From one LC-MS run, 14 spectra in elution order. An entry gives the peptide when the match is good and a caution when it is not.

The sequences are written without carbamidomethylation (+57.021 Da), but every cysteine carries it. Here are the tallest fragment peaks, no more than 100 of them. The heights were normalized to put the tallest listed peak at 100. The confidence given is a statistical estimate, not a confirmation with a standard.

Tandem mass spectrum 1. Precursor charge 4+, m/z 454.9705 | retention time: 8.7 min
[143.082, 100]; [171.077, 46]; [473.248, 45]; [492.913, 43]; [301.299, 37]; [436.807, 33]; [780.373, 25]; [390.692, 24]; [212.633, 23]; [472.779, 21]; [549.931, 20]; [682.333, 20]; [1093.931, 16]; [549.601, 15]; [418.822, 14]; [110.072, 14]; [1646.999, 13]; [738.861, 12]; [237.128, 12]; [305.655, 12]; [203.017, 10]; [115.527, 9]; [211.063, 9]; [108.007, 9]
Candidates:
#1 GP[Oxidation]P[Oxidation]GP[Oxidation]P[Oxidation]GKDGLP[Oxidation]GHP[Oxidation]GQR (prob. 40%)
#2 none of these (prob. 60%)
Explained peaks: y4 = 473.248, y4++ = 237.128, y5++ = 305.655, y7 = 780.373, y7++ = 390.692, y13++ = 682.333, y14++ = 738.861, y14+++ = 492.913, y16+++ = 549.601, b2 = 171.077, a2 = 143.082, H immonium = 110.072, y16+++ 13C = 549.931

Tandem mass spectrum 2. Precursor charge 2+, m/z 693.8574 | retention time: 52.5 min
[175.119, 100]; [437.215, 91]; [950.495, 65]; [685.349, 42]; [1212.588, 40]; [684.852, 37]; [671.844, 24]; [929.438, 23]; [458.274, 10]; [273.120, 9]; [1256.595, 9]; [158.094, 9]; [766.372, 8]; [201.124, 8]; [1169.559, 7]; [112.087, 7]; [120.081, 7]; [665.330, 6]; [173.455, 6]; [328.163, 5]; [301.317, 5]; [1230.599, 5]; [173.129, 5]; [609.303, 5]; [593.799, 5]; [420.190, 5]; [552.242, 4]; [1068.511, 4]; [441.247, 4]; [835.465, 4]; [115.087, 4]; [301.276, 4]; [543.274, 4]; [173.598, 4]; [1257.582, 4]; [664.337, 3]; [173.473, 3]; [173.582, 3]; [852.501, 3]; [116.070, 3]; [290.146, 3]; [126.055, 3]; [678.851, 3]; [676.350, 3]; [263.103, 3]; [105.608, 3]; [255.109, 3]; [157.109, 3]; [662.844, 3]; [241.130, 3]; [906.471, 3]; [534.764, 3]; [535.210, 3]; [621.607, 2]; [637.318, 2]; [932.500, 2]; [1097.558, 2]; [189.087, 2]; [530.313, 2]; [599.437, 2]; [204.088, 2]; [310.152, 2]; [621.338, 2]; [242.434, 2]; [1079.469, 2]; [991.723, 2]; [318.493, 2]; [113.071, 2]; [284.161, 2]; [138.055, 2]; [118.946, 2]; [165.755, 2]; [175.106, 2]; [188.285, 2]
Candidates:
#1 ISTRYTLDFDR (prob. 99%)
Explained peaks: y1 = 175.119, y2 = 290.146, y3 = 437.215, y4 = 552.242, y5 = 665.330, y6 = 766.372, y7 = 929.438, y8++ = 543.274, y9++ = 593.799, y10++ = 637.318, b2 = 201.124, b4 = 458.274, b5 = 621.338, b7 = 835.465, b8 = 950.495, b9 = 1097.558, b10 = 1212.588, y1-H2O = 157.109, y1-NH3 = 158.094, y2-NH3 = 273.120, y3-NH3 = 420.190, y8-NH3 = 1068.511, y8-NH3++ = 534.764, y9-NH3 = 1169.559, y10-NH3 = 1256.595, b3-H2O = 284.161, b4-NH3 = 441.247, a2 = 173.129, precursor-H2O++ = 684.852, precursor-NH3++ = 685.349, ST internal = 189.087, DF internal = 263.103, R-NH3 immonium = 112.087, F immonium = 120.081

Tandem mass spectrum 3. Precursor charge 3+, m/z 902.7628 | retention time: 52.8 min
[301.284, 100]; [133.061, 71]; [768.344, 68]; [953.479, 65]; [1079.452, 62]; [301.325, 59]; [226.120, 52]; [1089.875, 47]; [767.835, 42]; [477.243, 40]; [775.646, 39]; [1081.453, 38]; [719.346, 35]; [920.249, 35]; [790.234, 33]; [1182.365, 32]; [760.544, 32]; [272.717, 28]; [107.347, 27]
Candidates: no peptide assigned

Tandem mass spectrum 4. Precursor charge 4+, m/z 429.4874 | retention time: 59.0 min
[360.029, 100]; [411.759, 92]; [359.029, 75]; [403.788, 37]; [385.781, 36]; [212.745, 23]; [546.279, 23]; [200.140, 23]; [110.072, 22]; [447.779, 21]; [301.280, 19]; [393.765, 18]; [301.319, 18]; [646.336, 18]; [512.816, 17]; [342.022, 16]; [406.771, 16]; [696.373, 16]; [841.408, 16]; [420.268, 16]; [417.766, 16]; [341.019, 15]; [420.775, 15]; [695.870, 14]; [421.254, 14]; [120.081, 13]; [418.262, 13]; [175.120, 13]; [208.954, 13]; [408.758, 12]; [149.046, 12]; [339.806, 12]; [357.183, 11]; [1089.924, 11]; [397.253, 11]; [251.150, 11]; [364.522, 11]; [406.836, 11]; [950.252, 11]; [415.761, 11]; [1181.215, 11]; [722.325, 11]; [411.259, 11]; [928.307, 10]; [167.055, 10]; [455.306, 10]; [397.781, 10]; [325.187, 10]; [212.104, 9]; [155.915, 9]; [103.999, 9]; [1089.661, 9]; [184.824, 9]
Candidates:
#1 PNLVSLHLQHCQIR (prob. 90%)
Explained peaks: y1 = 175.120, y5++ = 357.183, y6 = 841.408, y8++ = 546.279, y8+++ = 364.522, y10++ = 646.336, y11++ = 695.870, b2 = 212.104, b3 = 325.187, H immonium = 110.072, y11++ 13C = 696.373

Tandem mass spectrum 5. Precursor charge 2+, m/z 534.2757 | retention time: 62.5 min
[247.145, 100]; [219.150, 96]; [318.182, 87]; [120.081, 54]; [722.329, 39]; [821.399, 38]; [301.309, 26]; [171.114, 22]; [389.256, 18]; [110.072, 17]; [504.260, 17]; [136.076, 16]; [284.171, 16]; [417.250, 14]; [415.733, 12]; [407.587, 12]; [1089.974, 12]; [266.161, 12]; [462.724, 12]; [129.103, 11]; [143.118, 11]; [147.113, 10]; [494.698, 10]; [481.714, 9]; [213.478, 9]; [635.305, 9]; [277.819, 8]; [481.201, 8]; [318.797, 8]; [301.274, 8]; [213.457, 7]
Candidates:
#1 VFVSMGYHK (prob. 99%)
Explained peaks: y1 = 147.113, y2 = 284.171, y4 = 504.260, y5 = 635.305, y6 = 722.329, y7 = 821.399, b2 = 247.145, y1-H2O = 129.103, y2-H2O = 266.161, a2 = 219.150, H immonium = 110.072, F immonium = 120.081, Y immonium = 136.076

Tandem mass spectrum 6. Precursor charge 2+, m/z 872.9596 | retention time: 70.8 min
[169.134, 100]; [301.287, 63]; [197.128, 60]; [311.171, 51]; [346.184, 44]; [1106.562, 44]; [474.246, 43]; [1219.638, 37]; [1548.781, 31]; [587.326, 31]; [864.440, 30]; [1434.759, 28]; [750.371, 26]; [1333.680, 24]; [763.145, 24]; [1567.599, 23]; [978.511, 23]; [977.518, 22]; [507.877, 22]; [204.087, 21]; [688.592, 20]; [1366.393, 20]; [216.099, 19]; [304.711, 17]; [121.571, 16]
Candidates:
#1 PVNTNLENLYLQGNR (prob. 99%)
Explained peaks: y3 = 346.184, y4 = 474.246, y5 = 587.326, y8 = 977.518, y9 = 1106.562, y10 = 1219.638, y11 = 1333.680, y13 = 1548.781, b2 = 197.128, b3 = 311.171, b7-H2O = 750.371, a2 = 169.134, precursor-NH3++ = 864.440, NT internal = 216.099

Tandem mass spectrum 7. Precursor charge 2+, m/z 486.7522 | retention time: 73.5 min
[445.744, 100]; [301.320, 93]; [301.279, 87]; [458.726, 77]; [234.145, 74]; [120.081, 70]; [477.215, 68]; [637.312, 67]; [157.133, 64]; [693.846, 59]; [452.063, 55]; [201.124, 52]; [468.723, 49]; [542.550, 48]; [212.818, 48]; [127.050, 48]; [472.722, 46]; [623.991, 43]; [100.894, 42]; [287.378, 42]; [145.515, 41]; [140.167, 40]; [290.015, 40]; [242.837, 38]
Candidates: unknown

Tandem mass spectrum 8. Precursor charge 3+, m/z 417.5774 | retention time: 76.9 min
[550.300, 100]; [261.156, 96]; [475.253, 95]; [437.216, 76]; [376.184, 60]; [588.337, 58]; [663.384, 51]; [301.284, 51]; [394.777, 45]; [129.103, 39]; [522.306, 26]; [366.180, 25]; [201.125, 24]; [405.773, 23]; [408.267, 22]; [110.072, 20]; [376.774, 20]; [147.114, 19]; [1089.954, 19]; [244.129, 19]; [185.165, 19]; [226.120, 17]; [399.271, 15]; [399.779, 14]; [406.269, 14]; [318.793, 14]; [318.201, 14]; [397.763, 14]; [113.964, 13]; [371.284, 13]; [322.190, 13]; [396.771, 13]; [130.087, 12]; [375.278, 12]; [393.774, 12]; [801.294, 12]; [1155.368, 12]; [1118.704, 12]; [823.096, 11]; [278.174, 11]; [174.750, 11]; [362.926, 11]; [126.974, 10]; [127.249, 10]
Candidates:
#1 N[Deamidated]LHALILVN[Deamidated]NK (prob. 95%)
Explained peaks: y1 = 147.114, y2 = 261.156, y3 = 376.184, y4 = 475.253, y5 = 588.337, b3 = 366.180, b4 = 437.216, b5 = 550.300, b6 = 663.384, y1-H2O = 129.103, y1-NH3 = 130.087, y2-NH3 = 244.129, a2 = 201.125, a5 = 522.306, LHA internal = 322.190, H immonium = 110.072

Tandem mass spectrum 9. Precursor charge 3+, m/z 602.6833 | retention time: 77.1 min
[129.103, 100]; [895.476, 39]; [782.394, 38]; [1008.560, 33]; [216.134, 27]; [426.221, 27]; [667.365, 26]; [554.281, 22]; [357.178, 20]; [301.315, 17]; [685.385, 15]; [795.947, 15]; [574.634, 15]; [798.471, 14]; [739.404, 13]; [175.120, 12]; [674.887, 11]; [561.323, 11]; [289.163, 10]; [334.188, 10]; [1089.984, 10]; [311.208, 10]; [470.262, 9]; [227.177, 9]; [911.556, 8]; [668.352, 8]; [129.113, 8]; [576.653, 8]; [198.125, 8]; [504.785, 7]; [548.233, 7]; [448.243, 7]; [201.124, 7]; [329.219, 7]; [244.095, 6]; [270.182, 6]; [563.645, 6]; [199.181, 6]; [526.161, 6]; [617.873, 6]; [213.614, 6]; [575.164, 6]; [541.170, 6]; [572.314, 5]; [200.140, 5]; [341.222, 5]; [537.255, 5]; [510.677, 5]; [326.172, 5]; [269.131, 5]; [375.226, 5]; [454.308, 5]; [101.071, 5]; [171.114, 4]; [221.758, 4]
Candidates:
#1 SKLENLLLLDLQHNR (prob. 99%)
Explained peaks: y1 = 175.120, y2 = 289.163, y3 = 426.221, y3++ = 213.614, y4 = 554.281, y5 = 667.365, y5++ = 334.188, y6 = 782.394, y7 = 895.476, y7++ = 448.243, y8 = 1008.560, y8++ = 504.785, y9++ = 561.323, y10++ = 617.873, y11++ = 674.887, y12++ = 739.404, y13++ = 795.947, b2 = 216.134, b3 = 329.219, b5 = 572.314, b6 = 685.385, b7 = 798.471, b8 = 911.556, y4-NH3 = 537.255, y4-NH3++ = 269.131, b2-H2O = 198.125, b3-H2O = 311.208, b6-NH3 = 668.352, LL-CO internal = 199.181, LL internal = 227.177, EN internal = 244.095, NLL internal = 341.222, LEN internal = 357.178, LENL internal = 470.262, Q immonium = 101.071, R immonium = 129.113

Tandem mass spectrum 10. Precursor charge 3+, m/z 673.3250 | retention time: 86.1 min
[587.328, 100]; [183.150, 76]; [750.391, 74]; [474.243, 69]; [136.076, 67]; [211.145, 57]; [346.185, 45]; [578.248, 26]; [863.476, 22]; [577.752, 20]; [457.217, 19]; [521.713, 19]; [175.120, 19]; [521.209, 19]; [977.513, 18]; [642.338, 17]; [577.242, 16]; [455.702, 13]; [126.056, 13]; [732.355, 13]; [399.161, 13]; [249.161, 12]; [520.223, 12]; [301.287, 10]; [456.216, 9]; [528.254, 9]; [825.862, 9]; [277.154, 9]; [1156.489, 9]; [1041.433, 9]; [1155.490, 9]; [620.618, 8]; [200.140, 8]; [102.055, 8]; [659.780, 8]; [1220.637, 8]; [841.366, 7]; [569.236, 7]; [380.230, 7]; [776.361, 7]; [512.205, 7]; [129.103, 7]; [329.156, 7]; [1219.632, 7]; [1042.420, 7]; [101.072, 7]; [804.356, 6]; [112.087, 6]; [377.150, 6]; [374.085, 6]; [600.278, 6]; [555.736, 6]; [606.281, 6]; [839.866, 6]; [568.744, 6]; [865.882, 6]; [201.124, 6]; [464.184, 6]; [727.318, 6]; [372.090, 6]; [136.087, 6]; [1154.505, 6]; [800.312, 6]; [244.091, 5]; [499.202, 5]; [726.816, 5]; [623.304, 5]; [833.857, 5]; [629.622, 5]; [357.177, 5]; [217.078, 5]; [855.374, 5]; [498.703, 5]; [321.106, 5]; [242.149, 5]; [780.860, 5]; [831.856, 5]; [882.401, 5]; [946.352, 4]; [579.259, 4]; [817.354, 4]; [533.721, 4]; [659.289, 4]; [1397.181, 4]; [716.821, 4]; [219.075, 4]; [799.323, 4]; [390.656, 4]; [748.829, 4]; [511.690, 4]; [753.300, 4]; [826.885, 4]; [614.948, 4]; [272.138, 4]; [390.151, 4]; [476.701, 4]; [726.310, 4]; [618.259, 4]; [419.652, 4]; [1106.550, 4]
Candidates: unassigned

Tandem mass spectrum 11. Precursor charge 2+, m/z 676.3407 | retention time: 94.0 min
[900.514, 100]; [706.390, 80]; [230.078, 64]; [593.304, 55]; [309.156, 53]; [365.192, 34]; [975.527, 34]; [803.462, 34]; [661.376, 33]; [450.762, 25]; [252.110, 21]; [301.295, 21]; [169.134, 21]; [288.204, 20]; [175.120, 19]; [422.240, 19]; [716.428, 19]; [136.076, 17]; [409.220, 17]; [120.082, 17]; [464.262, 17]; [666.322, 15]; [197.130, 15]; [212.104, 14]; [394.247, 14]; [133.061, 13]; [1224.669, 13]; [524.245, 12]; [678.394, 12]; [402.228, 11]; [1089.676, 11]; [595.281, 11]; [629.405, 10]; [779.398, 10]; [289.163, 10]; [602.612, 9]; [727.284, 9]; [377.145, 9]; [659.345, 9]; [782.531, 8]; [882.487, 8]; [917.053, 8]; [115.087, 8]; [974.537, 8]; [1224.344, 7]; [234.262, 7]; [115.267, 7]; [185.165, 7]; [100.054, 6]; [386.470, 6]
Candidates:
#1 NN[Deamidated]FPVLAAN[Deamidated]SFR (prob. 55%)
#2 N[Deamidated]NFPVLAAN[Deamidated]SFR (prob. 45%)
The peaks do not settle the modification site.
Explained peaks (best match): y1 = 175.120, y3 = 409.220, y4 = 524.245, y5 = 595.281, y6 = 666.322, y7 = 779.398, y9 = 975.527, b2 = 230.078, b3 = 377.145, F immonium = 120.082

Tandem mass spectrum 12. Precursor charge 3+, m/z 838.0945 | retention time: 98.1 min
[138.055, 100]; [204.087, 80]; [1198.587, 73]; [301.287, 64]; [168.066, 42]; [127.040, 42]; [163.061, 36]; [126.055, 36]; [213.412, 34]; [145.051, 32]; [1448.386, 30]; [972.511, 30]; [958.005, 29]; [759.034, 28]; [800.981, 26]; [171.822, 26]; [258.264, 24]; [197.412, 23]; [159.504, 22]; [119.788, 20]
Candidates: no reliable match

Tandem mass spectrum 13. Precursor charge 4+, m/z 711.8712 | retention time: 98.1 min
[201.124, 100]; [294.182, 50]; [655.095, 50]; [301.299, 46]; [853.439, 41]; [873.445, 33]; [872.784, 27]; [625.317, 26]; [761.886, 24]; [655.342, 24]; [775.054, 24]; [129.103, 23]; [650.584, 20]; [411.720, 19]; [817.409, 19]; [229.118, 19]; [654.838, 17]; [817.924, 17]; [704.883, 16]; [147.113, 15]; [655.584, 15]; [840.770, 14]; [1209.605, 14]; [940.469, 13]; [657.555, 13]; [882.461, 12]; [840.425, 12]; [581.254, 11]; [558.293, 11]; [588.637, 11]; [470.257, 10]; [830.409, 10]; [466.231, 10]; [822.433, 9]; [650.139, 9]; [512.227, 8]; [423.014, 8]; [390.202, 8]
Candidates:
#1 DLPPDTTLLDLQN[Deamidated]NKITEIKDGDFK (prob. 45%)
#2 DLPPDTTLLDLQNN[Deamidated]KITEIKDGDFK (prob. 40%)
#3 none of these (prob. 15%)
The peaks do not settle the modification site.
Explained peaks (best match): y1 = 147.113, y2 = 294.182, y4 = 466.231, y5 = 581.254, y7 = 822.433, y7++ = 411.720, y13++ = 761.886, y15++ = 882.461, y15+++ = 588.637, y23+++ = 872.784, y23++++ = 654.838, b2 = 229.118, b8 = 853.439, b15++ = 840.425, y1-H2O = 129.103, y14-NH3++ = 817.409, y15-H2O++ = 873.445, b22-H2O++ = 1209.605, a2 = 201.124, LDLQ internal = 470.257, PPDTTL internal = 625.317

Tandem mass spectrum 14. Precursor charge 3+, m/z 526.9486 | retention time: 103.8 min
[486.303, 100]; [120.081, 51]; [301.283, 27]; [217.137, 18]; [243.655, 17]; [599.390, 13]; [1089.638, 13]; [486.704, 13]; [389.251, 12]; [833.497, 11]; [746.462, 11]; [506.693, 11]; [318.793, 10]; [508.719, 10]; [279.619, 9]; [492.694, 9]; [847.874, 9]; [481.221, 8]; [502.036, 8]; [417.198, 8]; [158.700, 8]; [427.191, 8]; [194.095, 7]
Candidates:
#1 MIEN[Deamidated]GSLSFLPTLR (prob. 85%)
#2 none of these (prob. 15%)
Explained peaks: y3 = 389.251, y4 = 486.303, y4++ = 243.655, y5 = 599.390, y6 = 746.462, y7 = 833.497, a2 = 217.137, F immonium = 120.081

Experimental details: Sample origin: Homo sapiens. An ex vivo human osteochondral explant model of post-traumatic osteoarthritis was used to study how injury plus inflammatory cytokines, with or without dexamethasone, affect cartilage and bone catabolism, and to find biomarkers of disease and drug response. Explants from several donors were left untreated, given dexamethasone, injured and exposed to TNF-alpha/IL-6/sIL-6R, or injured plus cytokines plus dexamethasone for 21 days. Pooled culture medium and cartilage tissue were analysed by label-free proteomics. Recorded for this sample: material: articular cartilage; clinical group: normal (Collins grade 0-1); treatment: no treatment; time: 21 days culture; medium: low-glucose phenol red-free DMEM. Proteolysis was carried out with trypsin. Acquisition details: instrument Q Exactive HF-X, fragmentation HCD.